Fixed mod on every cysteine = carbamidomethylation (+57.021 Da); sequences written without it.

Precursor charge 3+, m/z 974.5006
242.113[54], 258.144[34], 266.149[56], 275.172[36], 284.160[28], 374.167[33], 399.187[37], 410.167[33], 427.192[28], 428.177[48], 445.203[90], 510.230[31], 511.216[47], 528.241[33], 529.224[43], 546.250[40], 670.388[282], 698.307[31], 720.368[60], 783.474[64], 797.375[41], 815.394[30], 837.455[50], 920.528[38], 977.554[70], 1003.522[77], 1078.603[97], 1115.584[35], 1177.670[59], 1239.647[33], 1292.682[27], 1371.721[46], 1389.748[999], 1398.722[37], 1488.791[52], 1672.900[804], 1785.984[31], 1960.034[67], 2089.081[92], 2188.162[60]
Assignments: [(275.17, "y2 +QK"), (670.39, "y6"), (783.47, "y7 +L"), (920.53, "y8 +H"), (977.55, "y9 +G"), (1078.60, "y10 +T"), (1177.67, "y11 +V"), (1292.68, "y12 +D"), (1389.75, "y13 +P"), (1672.90, "y16 +PSV"), (1785.98, "y17 +L"), (1960.03, "y19 +SS"), (2089.08, "y20 +E"), (2188.16, "y21 +V"), (374.17, "b4"), (445.20, "b5 +A"), (546.25, "b6 +T"), (258.14, "y2-NH3"), (1371.72, "y13-H2O"), (242.11, "b3-H2O"), (427.19, "b5-H2O"), (428.18, "b5-NH3"), (528.24, "b6-H2O"), (529.22, "b6-NH3"), (815.39, "b9-H2O"), (266.15, "int. PSV-H2O"), (284.16, "int. PSV"), (399.19, "int. SVPD")]
Proposed sequence: STANATSTVESSLPSVPDVTGHLPQAVQK
Reliability: confident
Runners-up: nothing close
Chemical formula: C124H205N35O46
Error: +0.7 ppm
Share of listed intensity explained: 86%
Cleavages seen: 17 of 28
Neutral mass: 2920.480 Da

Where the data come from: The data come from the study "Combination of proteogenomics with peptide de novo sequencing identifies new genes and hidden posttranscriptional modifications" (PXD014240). Species of origin: Sordaria macrospora. Recorded for this sample: strain: R19027 (wild type); genotype: wild type; genome: PRJNA391581; material: mycelium; time: 7 days; medium: BMM liquid medium; method: trypsin digestion, pH 8. The proteins had been digested by trypsin.